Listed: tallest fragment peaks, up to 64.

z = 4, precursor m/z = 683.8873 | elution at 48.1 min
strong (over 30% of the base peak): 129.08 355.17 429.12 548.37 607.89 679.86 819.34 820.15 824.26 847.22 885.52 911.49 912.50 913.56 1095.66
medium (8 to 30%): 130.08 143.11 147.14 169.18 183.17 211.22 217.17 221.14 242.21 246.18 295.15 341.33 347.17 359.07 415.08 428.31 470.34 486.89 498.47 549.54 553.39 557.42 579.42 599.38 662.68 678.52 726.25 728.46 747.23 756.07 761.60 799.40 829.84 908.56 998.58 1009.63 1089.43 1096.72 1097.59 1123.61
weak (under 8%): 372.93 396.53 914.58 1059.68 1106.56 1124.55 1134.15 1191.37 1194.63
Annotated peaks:
y(1) +K 147.14
y(2) +V 246.18
y(3) +T 347.17
y(5) +PI 557.42
y(9) 885.52
y(10) +L 998.58
y(11) +P 1095.66
y(11)++ 548.37
y(17)++ 847.22
y(18)++ +K 911.49
y(18)+++ 607.89
b(4) 470.34
b(5) +E 599.38
b(6) +E 728.46
b(7) +A 799.40
b(15)++ 819.34
b(21)+++ 726.25
b(24)+++ +PIT 829.84
a(2) 242.21
y(1)-H2O or a(1) 129.08
y(11) M+1 1096.72
Candidates, best first:
1) RIEAEEAIKGLNGQKPLGAAEPITVK (99%)
PTMs: none | Chemical formula: C120H206N34O38 | Precursor error: -1.1 ppm | Intensity explained: 43% | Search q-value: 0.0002 | Protein match: ELAV-like protein 3 (Elavl3, Q60900) | Protein's organism: Mus musculus | Precursor neutral mass: 2731.520 Da | Residues the ladder does not order: R1-A4, G10-K15, G18-E21, P22-I23

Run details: The specimen is from Mus musculus. The study maps proteins that bind the glutamate receptor delta-1 (GluD1) at developing synapses, to explain how it organises inhibitory synapses. GluD1 was immunoprecipitated from synaptic membrane fractions of postnatal day 15 mouse brains in three independent replicates, each compared with a control pull-down using total rabbit IgG. Sample details: strain: Swiss; material: brain synaptic membrane fraction; time: postnatal day 15; extract: immunoprecipitation, on-bead tryptic digest. The digestion used trypsin. MS/MS on Orbitrap Fusion Lumos, fragmentation by HCD. Fragments were measured at unit resolution, so match them within 0.5 m/z.